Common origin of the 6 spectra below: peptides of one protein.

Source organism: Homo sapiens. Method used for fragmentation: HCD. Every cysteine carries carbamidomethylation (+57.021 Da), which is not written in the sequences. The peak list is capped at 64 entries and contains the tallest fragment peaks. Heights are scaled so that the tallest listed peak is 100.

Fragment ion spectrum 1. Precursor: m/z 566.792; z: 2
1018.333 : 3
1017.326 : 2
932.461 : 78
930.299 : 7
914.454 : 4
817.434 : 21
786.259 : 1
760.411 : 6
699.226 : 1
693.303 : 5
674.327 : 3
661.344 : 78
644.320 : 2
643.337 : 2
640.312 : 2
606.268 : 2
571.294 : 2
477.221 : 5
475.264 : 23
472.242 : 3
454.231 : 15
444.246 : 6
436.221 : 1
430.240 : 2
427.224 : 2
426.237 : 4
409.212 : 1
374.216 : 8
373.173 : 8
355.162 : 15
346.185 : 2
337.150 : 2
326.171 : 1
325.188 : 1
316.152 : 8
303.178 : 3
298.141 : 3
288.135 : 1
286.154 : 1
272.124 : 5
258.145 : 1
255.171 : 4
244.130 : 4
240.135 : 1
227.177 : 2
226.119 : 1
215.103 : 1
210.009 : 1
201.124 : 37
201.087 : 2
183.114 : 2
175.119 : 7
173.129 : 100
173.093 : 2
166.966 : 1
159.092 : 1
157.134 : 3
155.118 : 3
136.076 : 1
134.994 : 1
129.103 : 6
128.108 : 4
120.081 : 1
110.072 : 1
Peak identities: 159.092 (immonium W), 173.093 (internal TA), 173.129 (a2+), 175.119 (y1+), 183.114 (b2-H2O+), 201.124 (b2+), 215.103 (internal VD), 272.124 (internal VDG), 286.154 (y2-NH3+), 288.135 (internal WT), 298.141 (b3-H2O+), 303.178 (y2+), 316.152 (b3+), 355.162 (b4-H2O+), 373.173 (b4+), 374.216 (y3+), 444.246 (a5+), 454.231 (b5-H2O+), 472.242 (b5+), 475.264 (y4+), 640.312 (b6-H2O+), 643.337 (y5-H2O+), 644.320 (y5-NH3+), 661.344 (y5+), 760.411 (y6+), 817.434 (y7+), 914.454 (y8-H2O+), 932.461 (y8+)
Matches:
- TVDGVWTAQR, 99%

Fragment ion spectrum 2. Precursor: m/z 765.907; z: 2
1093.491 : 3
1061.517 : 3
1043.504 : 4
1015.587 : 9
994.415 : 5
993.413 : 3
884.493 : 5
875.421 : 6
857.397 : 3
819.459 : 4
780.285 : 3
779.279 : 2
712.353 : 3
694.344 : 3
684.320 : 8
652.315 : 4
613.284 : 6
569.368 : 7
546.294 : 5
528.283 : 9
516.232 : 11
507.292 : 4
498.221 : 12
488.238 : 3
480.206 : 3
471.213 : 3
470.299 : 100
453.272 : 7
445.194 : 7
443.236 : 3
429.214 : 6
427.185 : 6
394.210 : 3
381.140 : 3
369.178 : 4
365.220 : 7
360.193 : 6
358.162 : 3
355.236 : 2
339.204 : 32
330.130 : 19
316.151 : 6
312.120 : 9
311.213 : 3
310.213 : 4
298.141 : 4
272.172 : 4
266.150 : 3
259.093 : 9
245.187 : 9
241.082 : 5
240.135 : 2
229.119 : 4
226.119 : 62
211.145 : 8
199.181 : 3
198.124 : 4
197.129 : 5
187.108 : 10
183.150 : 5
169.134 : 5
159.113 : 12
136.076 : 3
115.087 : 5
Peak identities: 136.076 (immonium Y), 159.113 (a2+), 169.134 (internal PV-CO), 187.108 (b2+), 197.129 (internal PV), 198.124 (internal PQ-CO), 226.119 (internal PQ), 229.119 (internal VE), 241.082 (internal EE-H2O), 245.187 (y2+), 259.093 (internal EE), 298.141 (b3-H2O+), 312.120 (internal EEA-H2O), 316.151 (b3+), 330.130 (internal EEA), 339.204 (internal PQL), 355.236 (y3-H2O+), 358.162 (internal VEE), 360.193 (internal PVY), 427.185 (b4-H2O+), 445.194 (b4+), 453.272 (y4-NH3+), 470.299 (y4+), 488.238 (a5+), 498.221 (b5-H2O+), 516.232 (b5+), 546.294 (internal PVYSV), 569.368 (y5+), 613.284 (b6+), 694.344 (b7-H2O+), 712.353 (b7+), 819.459 (y7+), 875.421 (b8+), 1015.587 (y9+), 1043.504 (b10-H2O+), 1061.517 (b10+)
Matches:
- SVEEAPVYSVPQLL, 99%

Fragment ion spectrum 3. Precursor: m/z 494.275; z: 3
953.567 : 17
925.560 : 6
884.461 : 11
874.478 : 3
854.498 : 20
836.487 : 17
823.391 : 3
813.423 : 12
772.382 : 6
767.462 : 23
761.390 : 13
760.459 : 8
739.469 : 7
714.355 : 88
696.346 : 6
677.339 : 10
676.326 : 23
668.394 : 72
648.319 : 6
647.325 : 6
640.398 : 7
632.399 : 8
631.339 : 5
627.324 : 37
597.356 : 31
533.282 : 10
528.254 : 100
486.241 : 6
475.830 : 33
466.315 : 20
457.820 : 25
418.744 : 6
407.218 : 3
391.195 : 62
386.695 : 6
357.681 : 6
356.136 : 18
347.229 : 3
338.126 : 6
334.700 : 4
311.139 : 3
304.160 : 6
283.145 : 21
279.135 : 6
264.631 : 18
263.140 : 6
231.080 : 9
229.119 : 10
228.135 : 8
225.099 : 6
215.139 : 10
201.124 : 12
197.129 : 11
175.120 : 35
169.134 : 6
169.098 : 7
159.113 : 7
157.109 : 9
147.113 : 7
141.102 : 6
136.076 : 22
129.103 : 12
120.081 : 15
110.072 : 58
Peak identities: 110.072 (immonium H), 157.109 (y1-H2O+), 169.134 (internal PV-CO), 175.120 (y1+), 197.129 (internal PV), 225.099 (internal HS), 264.631 (y4++), 304.160 (y2+), 334.700 (b6++), 357.681 (y6++), 391.195 (y3+), 407.218 (y7++), 418.744 (b8-H2O++), 466.315 (b4+), 528.254 (y4+), 597.356 (b5+), 627.324 (y5+), 640.398 (a6+), 668.394 (b6+), 696.346 (y6-H2O+), 714.355 (y6+), 739.469 (a7+), 767.462 (b7+), 813.423 (y7+), 836.487 (b8-H2O+), 854.498 (b8+), 884.461 (y8+), 953.567 (b9+)
Matches:
- RPVLMAVSVHSER, 99%

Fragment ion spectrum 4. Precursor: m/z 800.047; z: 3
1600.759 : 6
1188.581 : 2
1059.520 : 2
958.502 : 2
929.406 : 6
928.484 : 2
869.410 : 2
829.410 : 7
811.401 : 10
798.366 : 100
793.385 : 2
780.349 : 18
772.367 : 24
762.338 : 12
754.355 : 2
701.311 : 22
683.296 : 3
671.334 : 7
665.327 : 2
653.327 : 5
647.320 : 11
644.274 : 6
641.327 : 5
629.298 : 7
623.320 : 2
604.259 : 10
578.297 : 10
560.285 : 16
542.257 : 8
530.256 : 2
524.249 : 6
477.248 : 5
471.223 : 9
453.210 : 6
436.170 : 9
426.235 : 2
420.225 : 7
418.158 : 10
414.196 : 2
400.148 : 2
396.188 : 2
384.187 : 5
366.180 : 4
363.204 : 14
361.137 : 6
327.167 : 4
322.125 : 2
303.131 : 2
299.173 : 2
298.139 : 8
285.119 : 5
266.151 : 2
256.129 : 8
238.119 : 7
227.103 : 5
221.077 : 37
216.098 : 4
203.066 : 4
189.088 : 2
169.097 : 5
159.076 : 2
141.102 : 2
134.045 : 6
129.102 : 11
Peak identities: 134.045 (y1+), 141.102 (internal PA-CO), 159.076 (b2+), 169.097 (internal PA), 189.088 (internal TS), 203.066 (y2-H2O+), 216.098 (internal SQ), 221.077 (y2+), 227.103 (internal PE), 238.119 (b3-H2O+), 256.129 (b3+), 266.151 (internal PPA), 298.139 (internal PEA), 299.173 (a4+), 303.131 (internal SGAS), 322.125 (y3+), 327.167 (b4+), 361.137 (y4-H2O+), 363.204 (internal PPPA), 384.187 (internal PASGA), 396.188 (b5-H2O+), 414.196 (b5+), 418.158 (y5-H2O+), 420.225 (internal PPPAG), 426.235 (internal KPEA), 436.170 (y5+), 453.210 (b6-H2O+), 471.223 (b6+), 477.248 (internal PPPAGG), 524.249 (b7-H2O+), 542.257 (b7+), 604.259 (y7+), 644.274 (internal PEASQM), 671.334 (b15++), 683.296 (y8-H2O+), 701.311 (y8+), 780.349 (y9-H2O+), 798.366 (y9+), 811.401 (b10-H2O+), 829.410 (b10+), 929.406 (y10+), 1600.759 (b17+)
Matches:
- ASPASGASSIKPEASQMPPPAGGTSD, 99%

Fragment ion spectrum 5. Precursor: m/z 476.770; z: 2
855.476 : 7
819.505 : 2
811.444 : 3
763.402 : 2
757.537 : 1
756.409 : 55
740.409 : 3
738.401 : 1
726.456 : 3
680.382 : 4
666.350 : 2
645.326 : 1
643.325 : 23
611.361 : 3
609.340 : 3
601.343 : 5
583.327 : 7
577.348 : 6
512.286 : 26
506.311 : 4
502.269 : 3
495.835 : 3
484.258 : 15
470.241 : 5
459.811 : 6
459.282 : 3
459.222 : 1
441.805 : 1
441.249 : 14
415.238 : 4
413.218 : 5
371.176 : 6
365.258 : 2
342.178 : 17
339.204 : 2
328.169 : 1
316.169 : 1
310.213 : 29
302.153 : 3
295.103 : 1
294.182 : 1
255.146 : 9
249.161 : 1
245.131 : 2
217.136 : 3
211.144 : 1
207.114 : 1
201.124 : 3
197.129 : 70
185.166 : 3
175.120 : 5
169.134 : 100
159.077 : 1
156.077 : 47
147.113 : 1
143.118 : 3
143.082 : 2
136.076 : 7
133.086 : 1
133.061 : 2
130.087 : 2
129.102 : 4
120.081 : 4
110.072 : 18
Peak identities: 110.072 (immonium H), 156.077 (y1+), 169.134 (a2+), 197.129 (b2+), 217.136 (internal LM-CO), 245.131 (internal LM), 255.146 (y2+), 302.153 (internal MAV), 310.213 (b3+), 316.169 (internal LMA), 342.178 (y3+), 415.238 (internal VLMA), 512.286 (b5+), 611.361 (b6+), 643.325 (y6+), 680.382 (b7-H2O+), 738.401 (y7-H2O+), 756.409 (y7+), 855.476 (y8+)
Matches:
- PVLMAVSVH, 99%

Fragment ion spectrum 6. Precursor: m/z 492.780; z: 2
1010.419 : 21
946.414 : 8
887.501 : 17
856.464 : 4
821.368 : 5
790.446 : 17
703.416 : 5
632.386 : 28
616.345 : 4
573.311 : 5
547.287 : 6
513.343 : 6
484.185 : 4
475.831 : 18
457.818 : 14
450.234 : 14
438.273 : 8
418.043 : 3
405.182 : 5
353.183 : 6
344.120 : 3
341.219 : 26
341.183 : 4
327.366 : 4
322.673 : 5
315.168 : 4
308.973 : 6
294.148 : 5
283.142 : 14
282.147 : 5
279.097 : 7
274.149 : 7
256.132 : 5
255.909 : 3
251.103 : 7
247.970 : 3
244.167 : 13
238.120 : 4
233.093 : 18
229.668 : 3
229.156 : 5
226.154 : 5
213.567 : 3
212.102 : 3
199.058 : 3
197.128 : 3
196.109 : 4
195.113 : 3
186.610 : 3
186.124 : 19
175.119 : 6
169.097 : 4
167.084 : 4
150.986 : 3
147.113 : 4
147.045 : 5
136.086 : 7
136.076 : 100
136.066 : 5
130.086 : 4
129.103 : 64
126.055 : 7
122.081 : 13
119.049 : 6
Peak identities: 129.103 (y1-H2O+), 130.086 (y1-NH3+), 147.113 (y1+), 195.113 (b2+), 226.154 (y2-H2O+), 238.120 (internal PSA-H2O), 244.167 (y2+), 256.132 (internal PSA), 282.147 (b3+), 341.219 (y3+), 353.183 (b4+), 438.273 (y4+), 450.234 (b5+), 547.287 (b6+), 703.416 (y7+), 790.446 (y8+), 887.501 (y9+)
Matches:
- PPSAPPPPPK, 99%

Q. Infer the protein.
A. Epithelial sodium channel subunit delta (SCNN1D, P51172).

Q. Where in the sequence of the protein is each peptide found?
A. PPSAPPPPPK (197-206), RPVLMAVSVHSER (277-289), PVLMAVSVH (278-286), TVDGVWTAQR (452-461), SVEEAPVYSVPQLL (676-689), ASPASGASSIKPEASQMPPPAGGTSD (739-764).

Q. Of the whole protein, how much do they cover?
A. covered=73; length=802 residues; coverage=9%